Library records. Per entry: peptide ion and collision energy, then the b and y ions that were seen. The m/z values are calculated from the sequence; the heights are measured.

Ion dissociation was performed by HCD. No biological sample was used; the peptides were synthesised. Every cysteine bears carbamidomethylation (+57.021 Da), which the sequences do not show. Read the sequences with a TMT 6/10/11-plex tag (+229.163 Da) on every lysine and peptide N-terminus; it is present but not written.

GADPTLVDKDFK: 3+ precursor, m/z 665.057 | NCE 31
x = 287.192 abundance = 2.0 annotation = b1
x = 358.229 abundance = 3.0 annotation = b2
x = 376.276 abundance = 5.0 annotation = y1
x = 473.256 abundance = 79.0 annotation = b3
x = 498.318 abundance = 53.0 annotation = y4(2+)
x = 523.344 abundance = 24.0 annotation = y2
x = 555.832 abundance = 5.0 annotation = y5(2+)
x = 605.366 abundance = 5.0 annotation = y6(2+)
x = 638.371 abundance = 5.0 annotation = y3
x = 661.908 abundance = 4.0 annotation = y7(2+)
x = 671.356 abundance = 3.0 annotation = b5
x = 678.400 abundance = 4.0 annotation = b9(2+)
x = 712.432 abundance = 1.0 annotation = y8(2+)
x = 735.914 abundance = 26.0 annotation = b10(2+)
x = 760.958 abundance = 100.0 annotation = y9(2+)
x = 784.440 abundance = 3.0 annotation = b6
x = 809.448 abundance = 4.0 annotation = b11(2+)
x = 818.472 abundance = 6.0 annotation = y10(2+)
x = 853.990 abundance = 2.0 annotation = y11(2+)
x = 883.509 abundance = 5.0 annotation = b7
x = 995.629 abundance = 2.0 annotation = y4
x = 998.536 abundance = 22.0 annotation = b8
x = 1110.656 abundance = 5.0 annotation = y5
x = 1209.724 abundance = 2.0 annotation = y6

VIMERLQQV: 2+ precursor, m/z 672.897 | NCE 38
x = 118.086 abundance = 4.0 annotation = y1
x = 246.145 abundance = 13.0 annotation = y2
x = 329.239 abundance = 100.0 annotation = b1
x = 429.757 abundance = 39.0 annotation = b5(2+)
x = 442.323 abundance = 62.0 annotation = b2
x = 486.299 abundance = 8.0 annotation = b6(2+)
x = 550.328 abundance = 25.0 annotation = b7(2+)
x = 573.363 abundance = 49.0 annotation = b3
x = 614.358 abundance = 25.0 annotation = b8(2+)
x = 643.389 abundance = 30.0 annotation = y5
x = 702.406 abundance = 37.0 annotation = b4
x = 772.431 abundance = 14.0 annotation = y6
x = 858.507 abundance = 3.0 annotation = b5
x = 903.472 abundance = 29.0 annotation = y7
x = 971.591 abundance = 5.0 annotation = b6
x = 1016.556 abundance = 86.0 annotation = y8
x = 1099.650 abundance = 5.0 annotation = b7

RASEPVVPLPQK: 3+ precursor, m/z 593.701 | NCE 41
x = 272.674 abundance = 3.0 annotation = b3(2+)
x = 301.197 abundance = 30.0 annotation = y3(2+)
x = 337.195 abundance = 19.0 annotation = b4(2+)
x = 376.276 abundance = 38.0 annotation = y1
x = 385.722 abundance = 75.0 annotation = b5(2+)
x = 386.271 abundance = 3.0 annotation = b1
x = 435.256 abundance = 38.0 annotation = b6(2+)
x = 484.790 abundance = 17.0 annotation = b7(2+)
x = 504.334 abundance = 27.0 annotation = y2
x = 505.334 abundance = 4.0 annotation = y7(2+)
x = 533.316 abundance = 6.0 annotation = b8(2+)
x = 544.340 abundance = 2.0 annotation = b3
x = 601.387 abundance = 100.0 annotation = y3
x = 673.383 abundance = 16.0 annotation = b4
x = 714.471 abundance = 9.0 annotation = y4
x = 770.436 abundance = 5.0 annotation = b5
x = 811.524 abundance = 15.0 annotation = y5
x = 869.504 abundance = 27.0 annotation = b6
x = 968.573 abundance = 14.0 annotation = b7